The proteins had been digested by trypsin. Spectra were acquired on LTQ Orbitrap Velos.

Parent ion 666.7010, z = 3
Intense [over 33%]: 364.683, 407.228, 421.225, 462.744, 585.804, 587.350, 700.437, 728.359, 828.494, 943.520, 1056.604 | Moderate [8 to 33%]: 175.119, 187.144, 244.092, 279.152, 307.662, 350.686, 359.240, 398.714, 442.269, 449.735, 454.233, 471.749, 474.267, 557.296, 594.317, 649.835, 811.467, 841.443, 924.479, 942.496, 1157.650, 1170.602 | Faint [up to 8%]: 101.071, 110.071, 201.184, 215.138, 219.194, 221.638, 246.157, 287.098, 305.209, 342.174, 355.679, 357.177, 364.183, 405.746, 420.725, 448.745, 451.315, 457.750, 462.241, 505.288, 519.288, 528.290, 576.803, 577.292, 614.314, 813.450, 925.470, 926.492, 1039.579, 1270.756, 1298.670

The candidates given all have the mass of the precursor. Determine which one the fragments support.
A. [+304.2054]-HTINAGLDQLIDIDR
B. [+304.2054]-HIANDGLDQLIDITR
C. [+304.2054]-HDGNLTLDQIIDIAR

C, sequence [+304.2054]-HDGNLTLDQIIDIAR. b and y ion matches: 3 for A, 3 for B and 27 for C.

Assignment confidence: 99%
Peak assignments:
m/z 364.683: b4++
m/z 462.744: b6-H2O++
m/z 943.520: y8
m/z 587.350: y5
m/z 421.225: b5++
m/z 700.437: y6
m/z 1056.604: y9
m/z 728.359: b4
m/z 828.494: y7
m/z 585.804: b8++
m/z 359.240: y3
m/z 474.267: y4
m/z 1157.650: y10
m/z 471.749: b6++
m/z 811.467: y7-NH3
m/z 841.443: b5
m/z 175.119: y1
m/z 442.269: b1
m/z 307.662: b3++
m/z 557.296: b2
m/z 1170.602: b8
m/z 924.479: b6-H2O
m/z 649.835: b9++
m/z 279.152: b2++
m/z 244.092: int DQ
m/z 187.144: int LT-CO
m/z 942.496: b6
m/z 926.492: y8-NH3
m/z 577.292: b8-NH3++
m/z 528.290: b7++
m/z 357.177: int LDQ
m/z 519.288: b7-H2O++
m/z 246.157: y2
m/z 221.638: b1++
m/z 813.450: a5
m/z 1298.670: b9
m/z 101.071: imm(Q)
m/z 925.470: b6-NH3
m/z 110.071: imm(H)
m/z 405.746: y7-H2O++
m/z 614.314: b3
m/z 355.679: b4-H2O++
m/z 576.803: b8-H2O++
m/z 215.138: int LT
m/z 1039.579: y9-NH3
m/z 287.098: int DGN